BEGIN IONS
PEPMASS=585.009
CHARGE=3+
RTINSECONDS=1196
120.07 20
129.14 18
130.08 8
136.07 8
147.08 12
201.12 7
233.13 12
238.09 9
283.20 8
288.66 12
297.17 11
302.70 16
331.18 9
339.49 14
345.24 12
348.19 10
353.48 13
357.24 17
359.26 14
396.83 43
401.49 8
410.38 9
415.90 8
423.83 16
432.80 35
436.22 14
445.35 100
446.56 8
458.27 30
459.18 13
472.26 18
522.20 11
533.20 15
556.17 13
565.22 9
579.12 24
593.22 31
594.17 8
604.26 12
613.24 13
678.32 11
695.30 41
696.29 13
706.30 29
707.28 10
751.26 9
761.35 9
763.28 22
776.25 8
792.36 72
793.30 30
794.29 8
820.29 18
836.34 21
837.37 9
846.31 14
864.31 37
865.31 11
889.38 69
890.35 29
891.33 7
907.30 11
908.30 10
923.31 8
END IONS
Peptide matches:
1. GRPPNALGTPPPQLPIK (99%)
Modifications: none | Formula: C80H133N23O21 | Calculated mass: 1752.0046 Da | Explained intensity: 62% | Protein: Relative of woc, isoform C (row, A0A0B4KER0) | Position in protein: 631-647
Labelled peaks:
- y1+, 147.08
- a3+, 283.20
- b6++, 297.17
- y6++, 348.19
- y3+, 357.24
- y7++, 396.83
- b9++, 432.80
- y8++, 445.35
- b10-H2O++, 472.26
- b5+, 522.20
- a6+, 565.22
- p-H2O+++, 579.12
- b6+, 593.22
- b6+ 13C, 594.17
- y6-NH3+ or a7+, 678.32
- y6+, 695.30
- y6+ 13C, 696.29
- b7+, 706.30
- b7+ 13C, 707.28
- b8+, 763.28
- y7+, 792.36
- y7+ 13C, 793.30
- b9-H2O+, 846.31
- b9+, 864.31
- b9+ 13C, 865.31
- y8+, 889.38
- y8+ 13C, 890.35

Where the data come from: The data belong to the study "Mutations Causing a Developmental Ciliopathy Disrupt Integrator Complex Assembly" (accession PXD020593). The study's record names Drosophila melanogaster and Homo sapiens. Nuclear extracts, anti-FLAG agarose immunoprecipitation, S-Trap digestion with trypsin; nanoLC-MS/MS on C18 PepMap column, Orbitrap Fusion, positive mode top-speed DDA with ion-trap CID MS/MS, label free. Sample details: strain: S2. The peptides come from proteins digested with trypsin. MS used: Orbitrap Fusion. Fragment tolerance: 0.5 m/z.